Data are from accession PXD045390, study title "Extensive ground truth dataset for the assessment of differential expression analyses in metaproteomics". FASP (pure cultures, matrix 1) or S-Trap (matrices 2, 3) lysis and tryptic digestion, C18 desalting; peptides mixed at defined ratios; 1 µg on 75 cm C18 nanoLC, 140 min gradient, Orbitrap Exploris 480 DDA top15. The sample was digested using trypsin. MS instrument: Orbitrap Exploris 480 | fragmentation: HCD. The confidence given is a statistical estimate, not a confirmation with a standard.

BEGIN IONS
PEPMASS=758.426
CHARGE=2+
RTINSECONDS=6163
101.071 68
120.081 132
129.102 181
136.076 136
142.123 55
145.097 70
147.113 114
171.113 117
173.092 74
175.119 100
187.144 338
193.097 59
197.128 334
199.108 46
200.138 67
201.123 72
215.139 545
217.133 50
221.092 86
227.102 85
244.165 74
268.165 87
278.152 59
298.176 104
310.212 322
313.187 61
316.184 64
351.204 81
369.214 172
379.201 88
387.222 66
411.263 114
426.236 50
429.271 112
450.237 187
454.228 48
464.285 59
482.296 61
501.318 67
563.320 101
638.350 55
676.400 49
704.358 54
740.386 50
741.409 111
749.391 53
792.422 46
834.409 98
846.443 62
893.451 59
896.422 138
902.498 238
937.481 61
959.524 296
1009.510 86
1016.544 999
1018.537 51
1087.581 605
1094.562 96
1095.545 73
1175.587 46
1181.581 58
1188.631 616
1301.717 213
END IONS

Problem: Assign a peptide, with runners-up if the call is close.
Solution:
1. ITLTAGGPELIATMK (99%)

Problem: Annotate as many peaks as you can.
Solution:
ion	m/z
y1-H2O	129.102
internal TA-CO	145.097
y1	147.113
internal TA	173.092
a2	187.144
b2-H2O	197.128
internal PE-CO	199.108
b2	215.139
internal PE	227.102
y2	278.152
internal TLT-H2O	298.176
b3-H2O	310.212
internal TLT	316.184
y3	379.201
internal TLTA	387.222
b4-H2O	411.263
b4	429.271
y4	450.237
b5-H2O	482.296
y5	563.320
y6	676.400
y8	902.498
y9	959.524
y10	1016.544
y11	1087.581
y12	1188.631
y13	1301.717

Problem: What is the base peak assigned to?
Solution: mz=1016.544; ion=y10; description=the last 10 residues (GGPELIATMK), charge 1+

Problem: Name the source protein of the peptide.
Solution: Phosphoserine phosphatase (serB, Q1ME88, Rhizobium johnstonii), residues 151 to 165; the same sequence is also encoded elsewhere (other genes: 1).